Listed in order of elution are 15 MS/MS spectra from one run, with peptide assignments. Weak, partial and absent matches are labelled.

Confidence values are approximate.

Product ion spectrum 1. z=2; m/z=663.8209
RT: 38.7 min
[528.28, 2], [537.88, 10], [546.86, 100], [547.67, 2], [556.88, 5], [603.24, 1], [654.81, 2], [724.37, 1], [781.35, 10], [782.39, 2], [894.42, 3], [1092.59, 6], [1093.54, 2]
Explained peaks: nothing assigned
Leading candidate: not identified

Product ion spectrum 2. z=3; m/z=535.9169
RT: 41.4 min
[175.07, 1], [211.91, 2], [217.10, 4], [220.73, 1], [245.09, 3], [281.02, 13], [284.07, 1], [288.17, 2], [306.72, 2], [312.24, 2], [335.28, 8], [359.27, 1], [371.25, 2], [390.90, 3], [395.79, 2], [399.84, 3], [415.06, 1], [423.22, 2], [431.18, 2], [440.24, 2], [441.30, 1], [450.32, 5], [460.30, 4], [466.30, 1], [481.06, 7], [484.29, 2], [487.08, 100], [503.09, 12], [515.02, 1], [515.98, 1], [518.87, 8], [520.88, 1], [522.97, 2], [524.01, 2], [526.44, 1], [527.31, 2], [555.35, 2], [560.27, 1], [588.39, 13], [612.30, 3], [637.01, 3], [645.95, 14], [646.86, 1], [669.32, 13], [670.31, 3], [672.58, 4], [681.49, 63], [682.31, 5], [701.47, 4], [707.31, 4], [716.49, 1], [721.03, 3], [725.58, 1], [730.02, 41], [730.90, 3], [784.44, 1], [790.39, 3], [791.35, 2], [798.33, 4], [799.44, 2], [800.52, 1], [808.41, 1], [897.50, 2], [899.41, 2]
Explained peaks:
m/z 312.24: y2
m/z 440.24: y3
m/z 612.30: y5
m/z 669.32: y6
m/z 335.28: y6²⁺
m/z 798.33: y7
m/z 399.84: y7²⁺
m/z 450.32: y8²⁺
m/z 588.39: y10²⁺
m/z 645.95: y11²⁺
m/z 681.49: y12²⁺
m/z 730.02: y13²⁺
m/z 487.08: y13³⁺
m/z 245.09: b2
m/z 707.31: b6
m/z 790.39: b7-H2O
m/z 460.30: b8-H2O²⁺
m/z 217.10: a2
m/z 670.31: y6 iso1
m/z 791.35: b7-H2O iso1
m/z 799.44: y7 iso1
Leading candidate: FPADLYTEGGDQHR
Confidence: confident, 99%
Lower-ranked matches: none close
Modifications: none
Calculated monoisotopic mass: 1604.7219 Da
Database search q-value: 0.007
Specificity: one end was not made by the enzyme

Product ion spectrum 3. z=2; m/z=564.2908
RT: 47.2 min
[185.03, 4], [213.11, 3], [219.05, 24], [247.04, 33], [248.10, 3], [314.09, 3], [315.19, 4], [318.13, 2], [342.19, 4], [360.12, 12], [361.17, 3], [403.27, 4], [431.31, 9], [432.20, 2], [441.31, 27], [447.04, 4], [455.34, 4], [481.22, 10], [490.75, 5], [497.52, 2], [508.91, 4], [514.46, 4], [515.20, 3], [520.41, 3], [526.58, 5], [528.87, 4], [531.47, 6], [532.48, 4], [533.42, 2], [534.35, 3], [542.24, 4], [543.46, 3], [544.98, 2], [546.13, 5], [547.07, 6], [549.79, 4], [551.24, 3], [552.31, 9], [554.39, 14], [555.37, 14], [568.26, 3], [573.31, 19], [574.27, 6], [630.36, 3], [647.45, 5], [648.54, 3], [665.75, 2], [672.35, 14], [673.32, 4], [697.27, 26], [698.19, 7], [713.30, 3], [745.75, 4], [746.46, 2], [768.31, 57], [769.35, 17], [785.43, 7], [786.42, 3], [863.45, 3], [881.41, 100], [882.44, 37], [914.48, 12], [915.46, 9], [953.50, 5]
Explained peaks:
m/z 318.13: y2
m/z 481.22: y3
m/z 568.26: y4
m/z 697.27: y5
m/z 768.31: y6
m/z 881.41: y7
m/z 441.31: y7²⁺
m/z 490.75: y8²⁺
m/z 247.04: b2
m/z 360.12: b3
m/z 431.31: b4
m/z 647.45: b6
m/z 953.50: b8
m/z 551.24: y4-NH3
m/z 863.45: y7-H2O
m/z 342.19: b3-H2O
m/z 542.24: b5-H2O
m/z 219.05: a2
m/z 403.27: a4
m/z 555.37: prec-H2O²⁺
m/z 361.17: b3 iso1
m/z 432.20: b4 iso1
m/z 698.19: y5 iso1
m/z 769.35: y6 iso1
m/z 882.44: y7 iso1
Leading candidate: FVIAESYE(+14.02)R
Confidence: probable, 90%
Lower-ranked matches: none close
Modifications: methylation on E8
Calculated monoisotopic mass: 1126.5659 Da
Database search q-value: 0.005

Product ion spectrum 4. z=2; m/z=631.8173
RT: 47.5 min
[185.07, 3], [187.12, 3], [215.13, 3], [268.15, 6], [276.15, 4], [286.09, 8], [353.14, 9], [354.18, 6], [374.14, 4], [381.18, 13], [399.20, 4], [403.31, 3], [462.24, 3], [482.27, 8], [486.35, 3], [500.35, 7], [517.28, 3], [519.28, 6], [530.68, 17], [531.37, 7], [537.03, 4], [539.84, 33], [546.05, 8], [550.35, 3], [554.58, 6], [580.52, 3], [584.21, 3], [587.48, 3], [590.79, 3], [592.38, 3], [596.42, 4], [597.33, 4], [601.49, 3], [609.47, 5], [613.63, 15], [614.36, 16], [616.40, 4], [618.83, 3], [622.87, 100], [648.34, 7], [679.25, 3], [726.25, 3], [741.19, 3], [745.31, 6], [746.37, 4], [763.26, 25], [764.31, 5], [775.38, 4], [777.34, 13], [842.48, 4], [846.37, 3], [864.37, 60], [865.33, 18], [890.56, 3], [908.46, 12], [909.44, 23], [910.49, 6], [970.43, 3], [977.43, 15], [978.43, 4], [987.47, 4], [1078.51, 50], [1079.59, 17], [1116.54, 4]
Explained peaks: nothing assigned
Leading candidate: none found

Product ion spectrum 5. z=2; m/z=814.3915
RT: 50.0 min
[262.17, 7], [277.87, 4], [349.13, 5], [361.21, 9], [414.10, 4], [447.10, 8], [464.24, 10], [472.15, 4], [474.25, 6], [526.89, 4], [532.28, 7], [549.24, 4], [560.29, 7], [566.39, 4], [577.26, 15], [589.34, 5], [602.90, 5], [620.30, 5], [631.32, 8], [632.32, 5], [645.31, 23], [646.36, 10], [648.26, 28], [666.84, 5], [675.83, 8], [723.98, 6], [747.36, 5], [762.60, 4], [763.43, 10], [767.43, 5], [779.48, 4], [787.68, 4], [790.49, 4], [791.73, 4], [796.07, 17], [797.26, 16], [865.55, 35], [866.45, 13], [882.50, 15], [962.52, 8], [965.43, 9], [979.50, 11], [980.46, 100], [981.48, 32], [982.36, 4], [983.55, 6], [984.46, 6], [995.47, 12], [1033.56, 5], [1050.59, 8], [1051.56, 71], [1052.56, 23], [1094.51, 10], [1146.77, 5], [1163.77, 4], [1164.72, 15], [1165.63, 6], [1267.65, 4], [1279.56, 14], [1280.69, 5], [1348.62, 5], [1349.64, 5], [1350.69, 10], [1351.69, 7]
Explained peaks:
m/z 262.17: y2
m/z 361.21: y3
m/z 474.25: y4
m/z 645.31: y6
m/z 865.55: y8
m/z 980.46: y9
m/z 1051.56: y10
m/z 1164.72: y11
m/z 1279.56: y12
m/z 1350.69: y13
m/z 675.83: y13²⁺
m/z 349.13: b3
m/z 464.24: b4
m/z 577.26: b5
m/z 648.26: b6
m/z 763.43: b7
m/z 983.55: b9
m/z 1267.65: b12
m/z 790.49: y7-H2O
m/z 962.52: y9-H2O
m/z 1033.56: y10-H2O
m/z 447.10: b4-NH3
m/z 560.29: b5-NH3
m/z 631.32: b6-NH3
m/z 965.43: b9-H2O
m/z 1348.62: b13-H2O
m/z 1349.64: b13-NH3
m/z 549.24: a5
m/z 620.30: a6
m/z 646.36: y6 iso1
m/z 866.45: y8 iso1
m/z 981.48: y9 iso1
m/z 1052.56: y10 iso1
m/z 1165.63: y11 iso1
m/z 1280.69: y12 iso1
m/z 1351.69: y13 iso1
Leading candidate: YNADLAN(+0.98)GYGNLVSR
Confidence: probable, 90%
Lower-ranked matches: YNADLANGYGN(+0.98)LVSR (unlikely, 5%)
These differ only in where the modification sits.
Modifications: deamidation on N7
Calculated monoisotopic mass: 1626.7638 Da
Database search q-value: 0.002

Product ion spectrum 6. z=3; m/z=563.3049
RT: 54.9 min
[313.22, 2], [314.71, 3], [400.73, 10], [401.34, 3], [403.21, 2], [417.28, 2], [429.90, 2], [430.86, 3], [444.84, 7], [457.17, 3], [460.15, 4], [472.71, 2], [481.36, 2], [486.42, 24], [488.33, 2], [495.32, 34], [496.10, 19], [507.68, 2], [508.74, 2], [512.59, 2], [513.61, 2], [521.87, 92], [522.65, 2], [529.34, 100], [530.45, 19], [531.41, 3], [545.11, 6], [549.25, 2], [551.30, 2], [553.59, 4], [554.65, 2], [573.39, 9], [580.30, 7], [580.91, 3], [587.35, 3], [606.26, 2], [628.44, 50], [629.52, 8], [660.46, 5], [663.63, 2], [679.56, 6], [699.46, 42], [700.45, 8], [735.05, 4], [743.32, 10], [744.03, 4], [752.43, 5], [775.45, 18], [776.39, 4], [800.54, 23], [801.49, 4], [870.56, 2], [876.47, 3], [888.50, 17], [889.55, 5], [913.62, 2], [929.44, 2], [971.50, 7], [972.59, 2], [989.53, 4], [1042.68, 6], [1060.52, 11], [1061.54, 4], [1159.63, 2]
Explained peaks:
m/z 401.34: y3
m/z 400.73: y11³⁺
m/z 628.44: y12²⁺
m/z 679.56: y13²⁺
m/z 744.03: y14²⁺
m/z 800.54: y15²⁺
m/z 488.33: b5
m/z 529.34: b11²⁺
m/z 587.35: b12²⁺
m/z 699.46: b14-H2O²⁺
Leading candidate: SLETGKKATAADIEPR as its M+1 isotope
Confidence: possible, 50%
Lower-ranked matches: none close

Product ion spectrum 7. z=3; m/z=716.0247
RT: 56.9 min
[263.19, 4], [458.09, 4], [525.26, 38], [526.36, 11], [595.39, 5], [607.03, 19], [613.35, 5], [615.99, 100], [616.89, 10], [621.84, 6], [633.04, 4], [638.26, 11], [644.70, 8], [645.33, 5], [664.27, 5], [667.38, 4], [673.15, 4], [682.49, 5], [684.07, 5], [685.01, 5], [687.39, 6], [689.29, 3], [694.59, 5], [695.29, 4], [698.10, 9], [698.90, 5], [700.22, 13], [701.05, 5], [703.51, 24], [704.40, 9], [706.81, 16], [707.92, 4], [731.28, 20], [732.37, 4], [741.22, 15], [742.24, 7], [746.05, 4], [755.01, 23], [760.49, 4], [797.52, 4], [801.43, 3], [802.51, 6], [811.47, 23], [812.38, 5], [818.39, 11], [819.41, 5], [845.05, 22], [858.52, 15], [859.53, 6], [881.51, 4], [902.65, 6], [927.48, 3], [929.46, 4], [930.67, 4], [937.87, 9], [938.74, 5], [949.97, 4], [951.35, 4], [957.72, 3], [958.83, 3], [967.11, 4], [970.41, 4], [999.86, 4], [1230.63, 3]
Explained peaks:
m/z 525.26: y5
m/z 638.26: y6
m/z 801.43: y7
m/z 858.52: y8
m/z 929.46: y9
m/z 621.84: y12²⁺
m/z 703.51: y13²⁺
m/z 741.22: b8
m/z 644.70: b13²⁺
m/z 755.01: b15²⁺
m/z 811.47: b16²⁺
m/z 937.87: b19²⁺
m/z 526.36: y5 iso1
m/z 742.24: b8 iso1
m/z 859.53: y8 iso1
Leading candidate: GGLE(+14.02)PAAMYQGQAGYLPGVPR
Confidence: unlikely, 35%
Lower-ranked matches: none close

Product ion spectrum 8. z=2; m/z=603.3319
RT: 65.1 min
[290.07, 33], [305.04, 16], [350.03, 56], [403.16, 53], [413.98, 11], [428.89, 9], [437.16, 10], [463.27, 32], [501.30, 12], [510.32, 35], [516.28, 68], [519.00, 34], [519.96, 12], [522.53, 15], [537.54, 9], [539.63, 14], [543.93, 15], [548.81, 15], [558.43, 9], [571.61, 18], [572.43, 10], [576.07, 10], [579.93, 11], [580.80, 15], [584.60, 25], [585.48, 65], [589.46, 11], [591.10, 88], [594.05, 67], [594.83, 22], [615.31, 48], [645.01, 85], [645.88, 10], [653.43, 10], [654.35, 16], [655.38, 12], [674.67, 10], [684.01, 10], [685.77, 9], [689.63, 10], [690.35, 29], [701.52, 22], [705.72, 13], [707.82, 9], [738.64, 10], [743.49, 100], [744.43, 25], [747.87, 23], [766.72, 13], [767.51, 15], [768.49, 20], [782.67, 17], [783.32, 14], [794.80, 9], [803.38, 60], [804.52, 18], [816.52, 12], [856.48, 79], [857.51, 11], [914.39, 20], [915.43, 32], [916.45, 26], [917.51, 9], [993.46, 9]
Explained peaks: nothing assigned
Leading candidate: unidentified

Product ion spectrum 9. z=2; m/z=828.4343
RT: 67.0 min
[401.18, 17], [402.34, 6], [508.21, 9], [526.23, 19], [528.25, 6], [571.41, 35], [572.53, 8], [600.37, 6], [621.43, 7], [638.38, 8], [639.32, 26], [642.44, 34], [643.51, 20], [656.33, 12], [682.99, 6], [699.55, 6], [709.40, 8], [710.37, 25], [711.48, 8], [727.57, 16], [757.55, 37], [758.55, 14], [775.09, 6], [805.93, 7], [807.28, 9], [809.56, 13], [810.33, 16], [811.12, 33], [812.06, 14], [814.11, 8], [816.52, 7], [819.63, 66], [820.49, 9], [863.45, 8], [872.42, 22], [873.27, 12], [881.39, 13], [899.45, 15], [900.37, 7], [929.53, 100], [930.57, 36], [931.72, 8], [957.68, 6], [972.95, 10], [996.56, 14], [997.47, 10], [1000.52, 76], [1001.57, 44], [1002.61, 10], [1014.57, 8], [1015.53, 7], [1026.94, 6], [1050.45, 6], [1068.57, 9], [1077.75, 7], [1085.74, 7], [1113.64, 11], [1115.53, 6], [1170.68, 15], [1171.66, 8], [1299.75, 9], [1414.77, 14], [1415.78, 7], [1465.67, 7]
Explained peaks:
m/z 401.18: y3
m/z 571.41: y5
m/z 642.44: y6
m/z 757.55: y7
m/z 872.42: y8
m/z 929.53: y9
m/z 1000.52: y10
m/z 1113.64: y11
m/z 1170.68: y12
m/z 1299.75: y13
m/z 1414.77: y14
m/z 656.33: b6
m/z 727.57: b7
m/z 899.45: b9
m/z 1014.57: b10
m/z 526.23: b5-NH3
m/z 638.38: b6-H2O
m/z 639.32: b6-NH3
m/z 709.40: b7-H2O
m/z 710.37: b7-NH3
m/z 881.39: b9-H2O
m/z 1068.57: b11-NH3
m/z 819.63: prec-H2O²⁺
m/z 402.34: y3 iso1
m/z 572.53: y5 iso1
m/z 711.48: b7-NH3 iso1
m/z 758.55: y7 iso1
m/z 873.27: y8 iso1
m/z 900.37: b9 iso1
m/z 930.57: y9 iso1
m/z 1001.57: y10 iso1
m/z 1015.53: b10 iso1
m/z 1171.66: y12 iso1
m/z 1415.78: y14 iso1
Leading candidate: QLDEGLAGDN(+0.98)AGLLLR
Confidence: confident, 99%
Lower-ranked matches: none close
Modifications: deamidation on N10
Calculated monoisotopic mass: 1654.8526 Da
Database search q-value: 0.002

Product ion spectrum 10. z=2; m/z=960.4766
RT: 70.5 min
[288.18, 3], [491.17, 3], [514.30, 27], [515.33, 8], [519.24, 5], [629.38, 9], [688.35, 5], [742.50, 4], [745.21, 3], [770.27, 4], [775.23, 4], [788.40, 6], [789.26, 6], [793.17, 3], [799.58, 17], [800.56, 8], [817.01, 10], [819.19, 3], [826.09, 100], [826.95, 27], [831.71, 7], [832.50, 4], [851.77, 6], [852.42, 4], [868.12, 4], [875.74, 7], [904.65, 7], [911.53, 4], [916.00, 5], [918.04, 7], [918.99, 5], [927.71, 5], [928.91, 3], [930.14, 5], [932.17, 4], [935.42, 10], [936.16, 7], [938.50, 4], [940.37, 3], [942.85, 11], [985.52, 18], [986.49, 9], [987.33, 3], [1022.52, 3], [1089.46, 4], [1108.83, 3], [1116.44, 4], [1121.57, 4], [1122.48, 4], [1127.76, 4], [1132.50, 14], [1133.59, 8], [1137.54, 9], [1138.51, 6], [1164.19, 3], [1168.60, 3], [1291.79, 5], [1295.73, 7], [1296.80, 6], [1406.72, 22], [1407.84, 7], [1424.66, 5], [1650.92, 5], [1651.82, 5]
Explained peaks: nothing assigned
Leading candidate: unknown

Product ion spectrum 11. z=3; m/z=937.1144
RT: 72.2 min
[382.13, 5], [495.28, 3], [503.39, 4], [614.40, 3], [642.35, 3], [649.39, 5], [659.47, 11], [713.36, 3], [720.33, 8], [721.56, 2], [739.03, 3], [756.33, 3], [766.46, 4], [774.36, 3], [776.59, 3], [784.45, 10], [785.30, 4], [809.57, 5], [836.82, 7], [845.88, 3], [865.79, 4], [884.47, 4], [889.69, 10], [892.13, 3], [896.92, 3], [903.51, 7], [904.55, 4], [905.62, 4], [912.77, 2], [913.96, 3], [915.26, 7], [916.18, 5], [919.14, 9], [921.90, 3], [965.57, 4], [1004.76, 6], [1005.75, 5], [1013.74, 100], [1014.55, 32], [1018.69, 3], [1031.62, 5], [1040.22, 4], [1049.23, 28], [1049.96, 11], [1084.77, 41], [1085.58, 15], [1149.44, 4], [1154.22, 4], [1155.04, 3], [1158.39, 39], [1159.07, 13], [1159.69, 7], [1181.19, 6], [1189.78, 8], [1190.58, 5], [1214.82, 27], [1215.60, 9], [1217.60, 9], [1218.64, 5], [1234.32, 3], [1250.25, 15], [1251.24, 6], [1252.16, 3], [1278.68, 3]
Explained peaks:
m/z 503.39: y5
m/z 659.47: y7
m/z 774.36: y8
m/z 903.51: y9
m/z 1031.62: y10
m/z 1217.60: y11
m/z 1013.74: y18²⁺
m/z 1049.23: y19²⁺
m/z 1084.77: y20²⁺
m/z 1158.39: y21²⁺
m/z 1214.82: y22²⁺
m/z 1250.25: y23²⁺
m/z 382.13: b3
m/z 495.28: b4
m/z 642.35: b5
m/z 713.36: b6
m/z 784.45: b7
m/z 889.69: b15²⁺
m/z 1018.69: b17²⁺
m/z 1154.22: b20²⁺
m/z 1189.78: b21²⁺
m/z 785.30: b7 iso1
m/z 904.55: y9 iso1
m/z 1218.64: y11 iso1
Leading candidate: M(+15.99)YALFAAPPDRDLDWQEDGVAGVSR(+14.02)
Confidence: likely, 75%
Lower-ranked matches: M(+15.99)YALFAAPPDRDLDWQED(+14.02)GVAGVSR (unlikely, 5%)
These differ only in where the modification sits.

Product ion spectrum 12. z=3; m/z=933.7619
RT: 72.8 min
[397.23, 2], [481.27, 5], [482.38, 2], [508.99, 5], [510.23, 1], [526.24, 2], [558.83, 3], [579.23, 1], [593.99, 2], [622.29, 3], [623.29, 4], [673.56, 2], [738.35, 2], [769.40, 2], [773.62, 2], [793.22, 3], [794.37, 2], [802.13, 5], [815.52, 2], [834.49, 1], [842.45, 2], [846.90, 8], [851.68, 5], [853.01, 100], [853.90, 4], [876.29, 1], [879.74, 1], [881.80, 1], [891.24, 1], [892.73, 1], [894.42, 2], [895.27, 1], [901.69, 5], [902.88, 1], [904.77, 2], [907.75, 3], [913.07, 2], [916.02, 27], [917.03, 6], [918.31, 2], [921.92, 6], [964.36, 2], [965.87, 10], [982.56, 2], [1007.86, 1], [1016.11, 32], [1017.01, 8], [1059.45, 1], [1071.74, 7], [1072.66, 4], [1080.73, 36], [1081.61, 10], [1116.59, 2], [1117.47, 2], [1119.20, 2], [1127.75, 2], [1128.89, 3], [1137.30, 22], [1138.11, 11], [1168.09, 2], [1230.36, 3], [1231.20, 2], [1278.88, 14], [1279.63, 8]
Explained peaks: nothing assigned
Leading candidate: none found

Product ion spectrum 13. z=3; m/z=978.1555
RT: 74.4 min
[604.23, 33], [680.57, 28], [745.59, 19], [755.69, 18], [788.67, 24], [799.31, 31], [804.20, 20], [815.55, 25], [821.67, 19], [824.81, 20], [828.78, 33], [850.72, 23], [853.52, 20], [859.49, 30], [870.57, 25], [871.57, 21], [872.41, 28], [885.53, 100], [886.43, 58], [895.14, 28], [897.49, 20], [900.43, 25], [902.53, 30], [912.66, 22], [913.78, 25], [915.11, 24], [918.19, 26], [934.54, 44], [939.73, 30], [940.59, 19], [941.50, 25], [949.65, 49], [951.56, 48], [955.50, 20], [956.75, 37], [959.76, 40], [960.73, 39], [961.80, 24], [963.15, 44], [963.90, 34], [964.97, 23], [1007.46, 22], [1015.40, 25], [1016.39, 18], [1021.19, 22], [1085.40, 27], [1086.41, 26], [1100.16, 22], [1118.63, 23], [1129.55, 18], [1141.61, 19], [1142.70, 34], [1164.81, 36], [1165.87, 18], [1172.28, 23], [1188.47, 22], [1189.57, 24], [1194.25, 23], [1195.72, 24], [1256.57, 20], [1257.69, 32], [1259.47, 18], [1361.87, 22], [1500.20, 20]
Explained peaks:
m/z 604.23: y5
m/z 885.53: y8
m/z 1142.70: y11
m/z 1257.69: y12
m/z 828.78: y16²⁺
m/z 934.54: y18²⁺
m/z 1164.81: b21²⁺
m/z 955.50: y9-NH3
m/z 915.11: b16-H2O²⁺
m/z 886.43: y8 iso1
Leading candidate: QFLDQM(+15.99)ERPDVDAIDGLSPAISIEQK as its M+1 isotope
Confidence: probable, 90%
Lower-ranked matches: none close
Modifications: oxidation on M6
Calculated monoisotopic mass: 2930.4332 Da
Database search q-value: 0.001

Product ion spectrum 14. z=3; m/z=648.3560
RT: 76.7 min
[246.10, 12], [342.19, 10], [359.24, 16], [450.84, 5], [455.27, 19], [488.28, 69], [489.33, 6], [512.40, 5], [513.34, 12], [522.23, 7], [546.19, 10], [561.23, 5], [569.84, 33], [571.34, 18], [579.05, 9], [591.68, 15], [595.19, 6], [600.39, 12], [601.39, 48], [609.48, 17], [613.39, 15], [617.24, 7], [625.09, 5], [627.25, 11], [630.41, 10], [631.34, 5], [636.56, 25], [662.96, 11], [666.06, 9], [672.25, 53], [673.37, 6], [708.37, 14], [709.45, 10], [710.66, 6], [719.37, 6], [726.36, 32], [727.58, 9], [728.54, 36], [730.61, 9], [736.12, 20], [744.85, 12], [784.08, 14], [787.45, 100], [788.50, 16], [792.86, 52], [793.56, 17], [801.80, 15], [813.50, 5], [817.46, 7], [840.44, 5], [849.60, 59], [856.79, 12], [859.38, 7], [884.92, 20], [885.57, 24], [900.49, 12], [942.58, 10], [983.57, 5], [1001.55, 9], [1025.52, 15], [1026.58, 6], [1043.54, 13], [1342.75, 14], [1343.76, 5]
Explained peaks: nothing assigned
Leading candidate: unassigned

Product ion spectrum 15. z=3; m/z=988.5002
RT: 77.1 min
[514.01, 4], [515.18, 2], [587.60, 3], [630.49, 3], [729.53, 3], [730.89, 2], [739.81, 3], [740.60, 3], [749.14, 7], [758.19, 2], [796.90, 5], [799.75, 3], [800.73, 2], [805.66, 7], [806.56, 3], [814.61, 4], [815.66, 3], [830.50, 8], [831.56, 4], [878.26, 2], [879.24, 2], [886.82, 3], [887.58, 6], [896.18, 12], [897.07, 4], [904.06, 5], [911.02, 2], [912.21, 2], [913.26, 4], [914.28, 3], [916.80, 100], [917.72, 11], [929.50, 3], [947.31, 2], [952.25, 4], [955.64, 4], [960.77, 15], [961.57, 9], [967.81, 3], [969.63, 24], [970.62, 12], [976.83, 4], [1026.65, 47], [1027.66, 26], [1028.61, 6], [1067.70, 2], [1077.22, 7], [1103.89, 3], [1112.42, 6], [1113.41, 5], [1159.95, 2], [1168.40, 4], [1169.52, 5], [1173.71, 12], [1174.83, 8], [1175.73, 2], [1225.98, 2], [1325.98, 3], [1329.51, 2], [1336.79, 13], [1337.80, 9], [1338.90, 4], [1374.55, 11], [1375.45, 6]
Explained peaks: nothing assigned
Leading candidate: no reliable match

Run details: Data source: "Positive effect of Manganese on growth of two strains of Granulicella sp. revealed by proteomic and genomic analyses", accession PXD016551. The biological source of the sample is Granulicella sp. The study tests how manganese, the trace element that best enhanced growth, changes the cytosolic proteome of two Acidobacteria strains (Granulicella sp. 5B5 and WH15) isolated from decaying wood. Cultures grown in PSYL5 medium with MnCl2 or without trace elements were harvested at day 4 in triplicate, and protein lanes were cut into gel slices for LC-MS/MS. Recorded for this sample: strain: 5B5; genome: CP046444; material: cells (cytosolic protein extract); time: day 4 of growth; medium: PSYL5 medium. The protein sample was treated with trypsin for digestion. Instrument: LTQ Orbitrap Velos, CID. Fragments were measured at unit resolution, so match them within 0.5 m/z.